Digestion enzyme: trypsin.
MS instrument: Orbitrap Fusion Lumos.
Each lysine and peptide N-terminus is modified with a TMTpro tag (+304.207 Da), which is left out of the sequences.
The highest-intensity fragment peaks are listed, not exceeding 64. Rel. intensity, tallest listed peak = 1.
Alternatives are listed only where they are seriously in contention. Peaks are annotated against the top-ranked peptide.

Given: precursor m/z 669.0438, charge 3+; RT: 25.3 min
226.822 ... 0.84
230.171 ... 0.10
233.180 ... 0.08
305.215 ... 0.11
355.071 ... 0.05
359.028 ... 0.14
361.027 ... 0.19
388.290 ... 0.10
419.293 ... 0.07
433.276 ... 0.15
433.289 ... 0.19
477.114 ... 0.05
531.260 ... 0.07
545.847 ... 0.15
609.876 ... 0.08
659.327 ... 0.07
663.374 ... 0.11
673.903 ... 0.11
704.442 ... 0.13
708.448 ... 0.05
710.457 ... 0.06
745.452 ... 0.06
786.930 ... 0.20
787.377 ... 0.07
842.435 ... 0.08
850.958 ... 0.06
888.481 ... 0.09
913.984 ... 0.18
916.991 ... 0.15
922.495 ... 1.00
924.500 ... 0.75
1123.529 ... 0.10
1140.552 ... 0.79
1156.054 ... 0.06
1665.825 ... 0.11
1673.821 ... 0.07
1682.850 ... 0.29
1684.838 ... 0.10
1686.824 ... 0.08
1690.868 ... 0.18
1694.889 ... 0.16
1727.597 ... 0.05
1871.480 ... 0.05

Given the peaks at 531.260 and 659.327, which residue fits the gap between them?
The spacing comes out at 128.067. That corresponds to glutamine (Q), residue mass 128.059.

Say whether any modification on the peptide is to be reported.
None to report.

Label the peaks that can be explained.
y4 (531.260) | y5 (659.327) | y6 (787.377) | y9 (1140.552) | y10²⁺ (786.930) | b1 (433.276) | b2²⁺ (433.289) | b4²⁺ (545.847) | b5²⁺ (609.876) | b6²⁺ (673.903) | y9-NH3 (1123.529) | prec-NH3³⁺ (663.374) | whole tag (305.215)

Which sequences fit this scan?
QKPQQQQNQNR
How sure: 0.99

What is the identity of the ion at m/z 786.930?
Peak m/z 786.930 -> y10²⁺: the last 10 residues (KPQQQQNQNR), charge 2+.